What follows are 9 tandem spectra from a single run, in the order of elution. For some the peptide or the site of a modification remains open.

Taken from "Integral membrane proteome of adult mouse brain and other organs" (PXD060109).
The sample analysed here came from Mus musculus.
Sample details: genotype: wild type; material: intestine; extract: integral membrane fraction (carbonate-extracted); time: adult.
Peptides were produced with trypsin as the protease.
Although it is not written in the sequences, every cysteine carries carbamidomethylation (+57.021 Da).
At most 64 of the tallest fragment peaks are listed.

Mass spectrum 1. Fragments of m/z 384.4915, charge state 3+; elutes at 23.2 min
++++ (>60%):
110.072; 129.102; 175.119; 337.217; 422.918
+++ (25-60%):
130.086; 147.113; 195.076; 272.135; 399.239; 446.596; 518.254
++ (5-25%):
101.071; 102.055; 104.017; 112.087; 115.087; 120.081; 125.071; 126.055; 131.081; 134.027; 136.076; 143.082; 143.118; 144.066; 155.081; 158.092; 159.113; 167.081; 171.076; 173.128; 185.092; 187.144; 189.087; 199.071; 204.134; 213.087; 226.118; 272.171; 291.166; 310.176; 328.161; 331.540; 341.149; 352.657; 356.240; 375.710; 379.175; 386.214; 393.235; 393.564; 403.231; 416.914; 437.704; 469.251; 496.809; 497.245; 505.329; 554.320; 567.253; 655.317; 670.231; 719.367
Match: no reliable match

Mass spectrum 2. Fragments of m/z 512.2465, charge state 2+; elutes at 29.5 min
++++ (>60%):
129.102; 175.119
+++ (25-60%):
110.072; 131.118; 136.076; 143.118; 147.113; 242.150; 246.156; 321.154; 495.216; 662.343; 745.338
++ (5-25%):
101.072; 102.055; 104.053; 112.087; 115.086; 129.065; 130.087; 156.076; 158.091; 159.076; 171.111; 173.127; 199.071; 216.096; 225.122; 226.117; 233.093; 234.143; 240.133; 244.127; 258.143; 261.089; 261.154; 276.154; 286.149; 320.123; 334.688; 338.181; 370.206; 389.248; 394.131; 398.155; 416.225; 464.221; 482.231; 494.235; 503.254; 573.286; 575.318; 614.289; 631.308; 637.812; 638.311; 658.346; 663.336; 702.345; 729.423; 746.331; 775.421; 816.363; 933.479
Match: not identified

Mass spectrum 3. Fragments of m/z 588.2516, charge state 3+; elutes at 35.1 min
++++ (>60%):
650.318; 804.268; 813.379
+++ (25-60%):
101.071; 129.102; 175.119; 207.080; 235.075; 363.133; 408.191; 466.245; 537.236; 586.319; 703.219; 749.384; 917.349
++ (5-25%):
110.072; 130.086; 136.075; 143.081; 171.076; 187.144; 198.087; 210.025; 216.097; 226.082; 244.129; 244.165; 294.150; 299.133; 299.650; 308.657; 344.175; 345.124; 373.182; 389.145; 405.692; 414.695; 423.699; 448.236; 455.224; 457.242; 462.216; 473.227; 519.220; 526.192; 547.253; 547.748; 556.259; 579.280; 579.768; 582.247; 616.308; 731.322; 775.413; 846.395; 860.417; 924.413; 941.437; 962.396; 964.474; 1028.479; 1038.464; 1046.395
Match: unidentified

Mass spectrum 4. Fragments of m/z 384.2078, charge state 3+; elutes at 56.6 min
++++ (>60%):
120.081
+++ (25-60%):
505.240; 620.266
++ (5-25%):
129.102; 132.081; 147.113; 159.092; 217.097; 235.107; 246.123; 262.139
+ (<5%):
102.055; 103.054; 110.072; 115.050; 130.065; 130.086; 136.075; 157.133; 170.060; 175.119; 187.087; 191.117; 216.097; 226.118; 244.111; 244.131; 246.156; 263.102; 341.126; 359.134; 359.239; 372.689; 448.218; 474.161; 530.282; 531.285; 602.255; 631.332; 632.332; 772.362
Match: none found

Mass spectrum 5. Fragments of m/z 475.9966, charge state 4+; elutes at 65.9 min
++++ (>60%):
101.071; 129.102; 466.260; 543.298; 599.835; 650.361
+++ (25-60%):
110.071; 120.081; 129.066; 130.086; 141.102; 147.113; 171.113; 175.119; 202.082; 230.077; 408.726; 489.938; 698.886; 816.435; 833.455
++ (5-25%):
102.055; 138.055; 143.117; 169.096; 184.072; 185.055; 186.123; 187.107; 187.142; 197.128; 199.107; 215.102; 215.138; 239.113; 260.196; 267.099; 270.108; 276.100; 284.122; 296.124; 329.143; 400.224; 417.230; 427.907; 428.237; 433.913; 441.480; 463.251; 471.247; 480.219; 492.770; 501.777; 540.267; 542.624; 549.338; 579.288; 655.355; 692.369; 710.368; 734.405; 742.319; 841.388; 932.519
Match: no confident match

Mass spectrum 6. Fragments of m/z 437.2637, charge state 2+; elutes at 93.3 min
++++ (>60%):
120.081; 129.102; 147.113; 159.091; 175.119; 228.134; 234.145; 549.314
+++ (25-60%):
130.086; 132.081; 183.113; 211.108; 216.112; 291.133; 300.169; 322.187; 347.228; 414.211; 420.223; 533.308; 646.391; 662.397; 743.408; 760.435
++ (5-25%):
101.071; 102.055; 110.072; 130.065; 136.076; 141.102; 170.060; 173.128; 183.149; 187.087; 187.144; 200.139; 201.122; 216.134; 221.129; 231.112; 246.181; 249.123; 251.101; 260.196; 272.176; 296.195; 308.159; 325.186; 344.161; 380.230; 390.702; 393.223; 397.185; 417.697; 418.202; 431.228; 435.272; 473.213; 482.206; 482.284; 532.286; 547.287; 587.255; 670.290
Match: LNLWISK (0.98)
Calculated mass: 872.5120 Da
Error: +1.0 ppm
Cleavages seen: 6 of 6
Species: Mus musculus
Marked peaks: 228.134 [b2+], 159.091 [Imm-W], 147.113 [y1+], 234.145 [y2+], 129.102 [y1-H2O+], 347.228 [y3+], 130.086 [y1-NH3+], 760.435 [y6+], 533.308 [y4+], 646.391 [y5+], 743.408 [y6-NH3+], 414.211 [NLW internal], 211.108 [b2-NH3+], 200.139 [a2+], 216.134 [y2-H2O+]

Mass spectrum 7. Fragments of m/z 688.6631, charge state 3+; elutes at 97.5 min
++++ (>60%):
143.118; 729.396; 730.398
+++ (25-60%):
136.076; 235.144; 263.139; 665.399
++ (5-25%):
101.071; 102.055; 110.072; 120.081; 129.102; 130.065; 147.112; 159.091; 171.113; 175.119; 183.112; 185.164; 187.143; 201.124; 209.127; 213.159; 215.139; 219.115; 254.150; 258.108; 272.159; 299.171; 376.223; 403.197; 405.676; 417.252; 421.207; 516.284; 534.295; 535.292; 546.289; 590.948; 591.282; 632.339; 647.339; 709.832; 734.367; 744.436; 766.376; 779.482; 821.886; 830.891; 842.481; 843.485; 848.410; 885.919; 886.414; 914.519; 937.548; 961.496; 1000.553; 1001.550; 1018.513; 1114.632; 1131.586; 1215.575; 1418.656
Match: not identified
Seems to contain ions of: YVISAIPPALGM[Oxidation]K, charge 2, m/z 688.39; its peaks: 147.112 [y1+], 263.139 [b2+], 376.223 [b3+], 534.295 [b5+], 535.292 [y5+], 632.339 [y6+], 729.396 [y7+], 842.481 [y8+], 1000.553 [y10+]

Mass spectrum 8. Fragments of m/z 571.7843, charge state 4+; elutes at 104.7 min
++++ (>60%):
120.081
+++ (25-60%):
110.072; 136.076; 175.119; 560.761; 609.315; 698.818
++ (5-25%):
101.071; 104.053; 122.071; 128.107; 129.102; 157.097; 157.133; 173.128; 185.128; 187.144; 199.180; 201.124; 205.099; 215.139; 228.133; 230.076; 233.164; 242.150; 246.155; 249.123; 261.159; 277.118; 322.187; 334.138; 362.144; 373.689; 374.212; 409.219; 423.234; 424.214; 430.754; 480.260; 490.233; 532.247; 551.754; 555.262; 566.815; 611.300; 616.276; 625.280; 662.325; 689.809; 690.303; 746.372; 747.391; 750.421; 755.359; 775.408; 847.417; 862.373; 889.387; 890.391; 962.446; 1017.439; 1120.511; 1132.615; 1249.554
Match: none found
Seems to contain ions of: VTMDNFLTAHHEMGHIQYDMAYAR, charge 5, m/z 571.06; its peaks: 175.119 [y1+], 201.124 [b2+], 246.155 [y2+], 409.219 [y3+], 480.260 [y4+], 611.300 [y5+], 889.387 [y7+], 1017.439 [y8+]

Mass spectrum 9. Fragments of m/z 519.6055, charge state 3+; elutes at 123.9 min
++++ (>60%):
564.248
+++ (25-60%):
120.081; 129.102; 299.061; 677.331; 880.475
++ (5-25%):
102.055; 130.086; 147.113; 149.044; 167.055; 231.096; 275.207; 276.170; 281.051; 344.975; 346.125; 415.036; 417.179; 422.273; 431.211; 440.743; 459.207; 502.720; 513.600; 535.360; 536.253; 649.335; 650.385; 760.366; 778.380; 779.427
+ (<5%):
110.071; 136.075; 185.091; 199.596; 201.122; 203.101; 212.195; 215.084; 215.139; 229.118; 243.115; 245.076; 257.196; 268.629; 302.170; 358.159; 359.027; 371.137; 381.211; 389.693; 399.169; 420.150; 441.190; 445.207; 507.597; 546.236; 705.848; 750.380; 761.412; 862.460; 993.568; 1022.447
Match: no peptide assigned